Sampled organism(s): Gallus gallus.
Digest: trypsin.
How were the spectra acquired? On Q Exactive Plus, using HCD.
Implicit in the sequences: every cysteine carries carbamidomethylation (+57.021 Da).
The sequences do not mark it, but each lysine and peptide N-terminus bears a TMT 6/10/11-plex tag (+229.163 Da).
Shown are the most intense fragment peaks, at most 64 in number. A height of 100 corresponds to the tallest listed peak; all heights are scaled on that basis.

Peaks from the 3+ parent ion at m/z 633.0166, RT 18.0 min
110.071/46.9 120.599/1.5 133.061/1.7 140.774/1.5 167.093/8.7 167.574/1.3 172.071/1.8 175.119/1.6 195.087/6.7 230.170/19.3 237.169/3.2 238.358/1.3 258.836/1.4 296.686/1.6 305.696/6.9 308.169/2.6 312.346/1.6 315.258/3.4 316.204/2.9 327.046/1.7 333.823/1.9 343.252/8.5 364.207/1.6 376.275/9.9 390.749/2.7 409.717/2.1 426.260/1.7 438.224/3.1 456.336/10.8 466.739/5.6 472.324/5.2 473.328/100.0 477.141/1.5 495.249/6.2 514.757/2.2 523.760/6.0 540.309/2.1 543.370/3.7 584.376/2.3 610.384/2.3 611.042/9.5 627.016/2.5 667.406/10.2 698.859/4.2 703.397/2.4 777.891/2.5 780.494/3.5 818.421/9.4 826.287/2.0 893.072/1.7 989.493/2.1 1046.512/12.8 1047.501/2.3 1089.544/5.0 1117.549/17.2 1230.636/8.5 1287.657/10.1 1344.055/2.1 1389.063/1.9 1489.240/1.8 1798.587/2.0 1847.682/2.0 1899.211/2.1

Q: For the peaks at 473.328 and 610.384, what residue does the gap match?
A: Gap of 137.056 observed, consistent with residue mass 137.059 for histidine (H).

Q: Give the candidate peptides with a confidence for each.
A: IISCDGGGGALGHPK
Assignment confidence: 99%

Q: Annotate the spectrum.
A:
376.275: y1
473.328: y2
237.169: y2(2+)
610.384: y3
305.696: y3(2+)
667.406: y4
780.494: y5
390.749: y5(2+)
540.309: y10(2+)
777.891: y14(2+)
343.252: b1
456.336: b2
543.370: b3
703.397: b4
818.421: b5
989.493: b8
1046.512: b9
1117.549: b10
1230.636: b11
1287.657: b12
315.258: a1
627.016: prec-H2O(3+)
167.093: internal GH-CO
172.071: internal GGG
195.087: internal GH
308.169: internal LGH
110.071: imm H
230.170: whole tag

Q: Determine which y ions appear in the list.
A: y1, y2, y3, y4, y5, y10 and y14.

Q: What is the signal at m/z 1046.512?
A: m/z 1046.512 is identified as b9, representing the first 9 residues (IISCDGGGG), charge 1+.